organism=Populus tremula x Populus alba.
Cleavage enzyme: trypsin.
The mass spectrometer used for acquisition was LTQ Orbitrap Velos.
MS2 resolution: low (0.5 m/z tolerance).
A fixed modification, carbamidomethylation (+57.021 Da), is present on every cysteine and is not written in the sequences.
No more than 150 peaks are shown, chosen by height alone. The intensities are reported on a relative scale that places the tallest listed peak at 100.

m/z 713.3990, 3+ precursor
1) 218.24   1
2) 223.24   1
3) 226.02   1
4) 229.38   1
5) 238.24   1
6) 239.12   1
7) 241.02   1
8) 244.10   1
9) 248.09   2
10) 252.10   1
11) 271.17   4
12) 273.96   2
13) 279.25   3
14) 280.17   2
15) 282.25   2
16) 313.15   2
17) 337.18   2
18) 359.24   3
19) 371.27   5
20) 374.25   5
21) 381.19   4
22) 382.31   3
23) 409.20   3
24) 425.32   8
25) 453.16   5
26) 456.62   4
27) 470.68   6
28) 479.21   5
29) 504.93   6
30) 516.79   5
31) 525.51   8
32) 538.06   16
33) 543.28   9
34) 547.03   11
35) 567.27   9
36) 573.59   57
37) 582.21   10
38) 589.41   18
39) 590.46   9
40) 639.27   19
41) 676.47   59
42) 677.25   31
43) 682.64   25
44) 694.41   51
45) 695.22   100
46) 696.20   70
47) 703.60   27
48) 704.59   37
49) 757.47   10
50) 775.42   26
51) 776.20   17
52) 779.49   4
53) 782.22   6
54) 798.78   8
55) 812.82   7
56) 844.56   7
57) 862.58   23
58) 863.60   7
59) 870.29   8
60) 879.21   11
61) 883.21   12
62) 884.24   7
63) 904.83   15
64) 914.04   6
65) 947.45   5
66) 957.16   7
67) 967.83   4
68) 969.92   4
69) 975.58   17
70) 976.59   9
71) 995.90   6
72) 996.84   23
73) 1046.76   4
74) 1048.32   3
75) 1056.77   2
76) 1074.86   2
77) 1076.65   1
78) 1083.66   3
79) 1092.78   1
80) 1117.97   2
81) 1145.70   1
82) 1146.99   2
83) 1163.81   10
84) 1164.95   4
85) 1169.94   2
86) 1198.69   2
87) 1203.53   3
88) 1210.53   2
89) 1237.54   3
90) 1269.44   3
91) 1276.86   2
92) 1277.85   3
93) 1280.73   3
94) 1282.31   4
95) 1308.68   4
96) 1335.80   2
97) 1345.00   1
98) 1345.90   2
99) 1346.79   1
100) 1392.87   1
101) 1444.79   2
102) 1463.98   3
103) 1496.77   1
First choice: NPTPLQIIQSAISVSNTNLK
Match confidence: 90%
Close rivals: nothing close
Theoretical neutral mass: 2137.1743 Da | Precursor mass error: +0.4 ppm | Matched intensity: 41% | Cleavages seen: 9 of 19 | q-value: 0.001 | Residues whose order the peaks leave open: N1-Q9, N16-T17, N18-L19
Ions assigned:
- 374.25: y3
- 538.06: b10-18^2
- 547.03: b10^2
- 567.27: y11^2
- 573.59: b11-18^2
- 582.21: b11^2
- 589.41: y5
- 639.27: b12^2
- 676.47: y6
- 682.64: b13^2
- 757.47: y7-18
- 775.42: y7 or b15^2
- 844.56: y8-18
- 862.58: y8
- 863.60: y8 M+1
- 883.21: b17^2
- 904.83: y17-18^2
- 975.58: y9
- 976.59: y9 M+1
- 996.84: b19^2
- 1046.76: y10
- 1163.81: b11
- 1164.95: b11 M+1
- 1276.86: b12
- 1345.90: b13-18